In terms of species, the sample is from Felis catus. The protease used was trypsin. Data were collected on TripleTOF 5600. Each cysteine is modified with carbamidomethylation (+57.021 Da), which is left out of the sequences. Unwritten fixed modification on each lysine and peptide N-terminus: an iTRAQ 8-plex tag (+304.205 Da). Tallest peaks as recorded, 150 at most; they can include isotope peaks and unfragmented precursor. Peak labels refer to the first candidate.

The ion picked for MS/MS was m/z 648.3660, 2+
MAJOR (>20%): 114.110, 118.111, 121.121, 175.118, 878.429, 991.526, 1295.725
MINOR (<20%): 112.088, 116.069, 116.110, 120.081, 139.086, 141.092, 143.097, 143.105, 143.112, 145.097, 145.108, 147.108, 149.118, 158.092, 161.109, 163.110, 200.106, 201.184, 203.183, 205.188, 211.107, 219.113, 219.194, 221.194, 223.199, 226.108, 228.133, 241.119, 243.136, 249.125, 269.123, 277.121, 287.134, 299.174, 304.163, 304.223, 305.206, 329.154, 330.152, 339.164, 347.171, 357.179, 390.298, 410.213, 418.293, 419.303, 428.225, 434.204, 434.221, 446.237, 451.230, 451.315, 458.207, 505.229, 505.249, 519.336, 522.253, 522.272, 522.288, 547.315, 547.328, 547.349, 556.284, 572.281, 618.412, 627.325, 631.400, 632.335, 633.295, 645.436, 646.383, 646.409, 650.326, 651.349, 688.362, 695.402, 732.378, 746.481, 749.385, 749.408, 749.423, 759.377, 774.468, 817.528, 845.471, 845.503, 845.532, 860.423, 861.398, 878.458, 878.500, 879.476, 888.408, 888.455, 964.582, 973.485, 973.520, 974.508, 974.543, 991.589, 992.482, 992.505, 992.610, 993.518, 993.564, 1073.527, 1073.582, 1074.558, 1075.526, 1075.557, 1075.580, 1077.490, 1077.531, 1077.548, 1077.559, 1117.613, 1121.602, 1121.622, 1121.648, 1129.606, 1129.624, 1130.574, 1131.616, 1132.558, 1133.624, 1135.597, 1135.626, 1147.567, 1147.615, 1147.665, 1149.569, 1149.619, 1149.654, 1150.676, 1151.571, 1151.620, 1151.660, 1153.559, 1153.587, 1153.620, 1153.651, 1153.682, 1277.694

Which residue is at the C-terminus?
It is arginine (R).

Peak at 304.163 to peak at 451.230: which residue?
Observed difference: 147.067. Matching residue: phenylalanine (F). Residue mass: 147.068.

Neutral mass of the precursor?
1294.717 Da [(m/z − 1.00728) × 2].

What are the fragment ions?
y1 at 175.118, y2 at 304.163, y3 at 451.230, y4 at 522.272, y5 at 650.326, y6 at 749.385, y7 at 878.429, b1 at 418.293, b2 at 547.349, b3 at 646.409, b4 at 774.468, b5 at 845.503, b7 at 1121.602, y1-NH3 at 158.092, y2-NH3 at 287.134, y3-NH3 at 434.204, y4-NH3 at 505.249, y5-NH3 at 633.295, y6-NH3 at 732.378, y7-H2O at 860.423, y7-NH3 at 861.398, b6-H2O at 974.543, a1 at 390.298, a2 at 519.336, a3 at 618.412, precursor at 1295.725, internal-EVQ-H2O at 339.164, internal-QAF at 347.171, internal-EVQ at 357.179, internal-VQAF at 446.237, Imm-R-NH3 at 112.088, reporter ion at 114.110, reporter ion at 116.110, reporter ion at 118.111, reporter ion at 121.121

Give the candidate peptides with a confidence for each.
LEVQAFER (very high, 99%)

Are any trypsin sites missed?
Missed sites: 0.

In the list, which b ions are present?
b1, b2, b3, b4, b5 and b7.